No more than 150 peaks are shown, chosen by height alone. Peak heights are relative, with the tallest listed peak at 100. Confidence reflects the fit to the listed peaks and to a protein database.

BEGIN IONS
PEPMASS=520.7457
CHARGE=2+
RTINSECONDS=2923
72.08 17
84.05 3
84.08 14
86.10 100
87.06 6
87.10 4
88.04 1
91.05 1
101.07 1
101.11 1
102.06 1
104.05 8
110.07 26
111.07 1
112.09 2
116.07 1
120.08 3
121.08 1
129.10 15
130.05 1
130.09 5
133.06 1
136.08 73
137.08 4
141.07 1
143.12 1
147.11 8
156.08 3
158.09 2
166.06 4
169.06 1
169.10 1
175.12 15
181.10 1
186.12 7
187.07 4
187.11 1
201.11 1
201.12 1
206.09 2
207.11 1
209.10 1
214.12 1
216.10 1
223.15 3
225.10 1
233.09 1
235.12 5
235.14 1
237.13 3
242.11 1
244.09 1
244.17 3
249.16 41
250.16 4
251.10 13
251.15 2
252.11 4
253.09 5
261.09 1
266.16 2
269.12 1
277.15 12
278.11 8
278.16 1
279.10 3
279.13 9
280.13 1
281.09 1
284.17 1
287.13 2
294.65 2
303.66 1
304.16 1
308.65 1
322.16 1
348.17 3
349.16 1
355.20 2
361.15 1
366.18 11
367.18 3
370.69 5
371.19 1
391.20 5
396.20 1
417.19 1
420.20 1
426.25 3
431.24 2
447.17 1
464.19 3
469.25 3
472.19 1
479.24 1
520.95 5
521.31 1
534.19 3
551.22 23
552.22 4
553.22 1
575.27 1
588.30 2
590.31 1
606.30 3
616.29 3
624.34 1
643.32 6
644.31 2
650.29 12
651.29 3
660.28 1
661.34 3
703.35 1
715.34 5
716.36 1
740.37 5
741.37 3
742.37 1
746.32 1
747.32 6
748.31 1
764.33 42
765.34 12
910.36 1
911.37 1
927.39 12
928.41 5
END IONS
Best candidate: IYNVSC(+57.02)ER
Chance of being right: 99%
Alternative assignments: none close
PTMs: carbamidomethylation on C6; Molecular formula: C43H69N13O15S; Backbone bonds with an ion: 7 of 7; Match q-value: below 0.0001; Observed mass: 1039.477 Da; Order taken from the database: none
Peaks accounted for:
175.12,y1
304.16,y2
464.19,y3
551.22,y4
650.29,y5
764.33,y6
927.39,y7
277.15,b2
391.20,b3
158.09,y1-NH3
287.13,y2-NH3
447.17,y3-NH3
534.19,y4-NH3
746.32,y6-H2O
910.36,y7-NH3
249.16,a2
169.10,int VS-H2O
186.12,int NV-CO
187.11,int VS
214.12,int NV
278.11,int YN
72.08,imm(V)
84.05,imm(E-H2O)
86.10,imm(L/I)
87.06,imm(N)
102.06,imm(E)
112.09,imm(R-NH3)
136.08,imm(Y)
87.10,imm(L/I) isotope
137.08,imm(Y) isotope
250.16,a2 isotope
278.16,b2 isotope
552.22,y4 isotope
651.29,y5 isotope
765.34,y6 isotope
911.37,y7-NH3 isotope
928.41,y7 isotope

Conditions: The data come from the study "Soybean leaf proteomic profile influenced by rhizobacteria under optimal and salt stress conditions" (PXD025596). The sample comes from Glycine max. Sample details: material: leaf; setting: growth chamber, vermiculite; time: 28 days after planting. The proteins had been digested by trypsin. The mass spectrometer used for acquisition was Q Exactive HF.